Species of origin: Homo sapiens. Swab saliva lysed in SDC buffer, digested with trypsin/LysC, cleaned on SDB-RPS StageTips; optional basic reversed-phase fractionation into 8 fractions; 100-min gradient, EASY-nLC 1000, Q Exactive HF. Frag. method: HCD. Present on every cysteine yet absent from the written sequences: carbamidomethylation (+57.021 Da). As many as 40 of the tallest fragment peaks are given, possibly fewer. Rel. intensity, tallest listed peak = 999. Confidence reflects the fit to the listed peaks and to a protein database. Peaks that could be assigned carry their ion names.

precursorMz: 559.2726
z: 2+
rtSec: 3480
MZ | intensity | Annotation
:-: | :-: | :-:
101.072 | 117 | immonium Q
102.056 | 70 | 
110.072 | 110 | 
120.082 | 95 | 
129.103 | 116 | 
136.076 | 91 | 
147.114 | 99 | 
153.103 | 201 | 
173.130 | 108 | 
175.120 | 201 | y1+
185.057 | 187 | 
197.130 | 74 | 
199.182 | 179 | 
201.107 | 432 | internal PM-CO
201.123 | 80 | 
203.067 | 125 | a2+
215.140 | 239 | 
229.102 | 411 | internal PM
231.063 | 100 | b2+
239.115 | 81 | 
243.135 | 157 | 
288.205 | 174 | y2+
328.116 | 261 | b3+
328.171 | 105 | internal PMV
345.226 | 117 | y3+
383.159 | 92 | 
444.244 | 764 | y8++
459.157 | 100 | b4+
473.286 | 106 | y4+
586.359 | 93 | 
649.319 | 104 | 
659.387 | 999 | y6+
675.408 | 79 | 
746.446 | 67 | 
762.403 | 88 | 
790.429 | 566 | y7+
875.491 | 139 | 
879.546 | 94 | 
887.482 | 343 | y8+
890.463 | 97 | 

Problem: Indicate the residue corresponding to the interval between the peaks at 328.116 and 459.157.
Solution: The difference is 131.041, which corresponds to methionine (M), residue mass 131.040.

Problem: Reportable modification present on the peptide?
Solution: Negative.

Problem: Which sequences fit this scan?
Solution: DDPMVSQGLR
Confidence: high, 99%
Alternatives: none close

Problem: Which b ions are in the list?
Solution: b2, b3 and b4.

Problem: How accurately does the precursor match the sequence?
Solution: We calculate m/z 559.2690, so the error is +6.5 ppm.

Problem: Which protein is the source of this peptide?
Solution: Alpha-2-macroglobulin-like protein 1 (A2ML1, A8K2U0), residues 1113 to 1122.

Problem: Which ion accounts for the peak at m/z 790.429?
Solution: At m/z 790.429 the ion is y7+, which denotes the last 7 residues (MVSQGLR), charge 1+.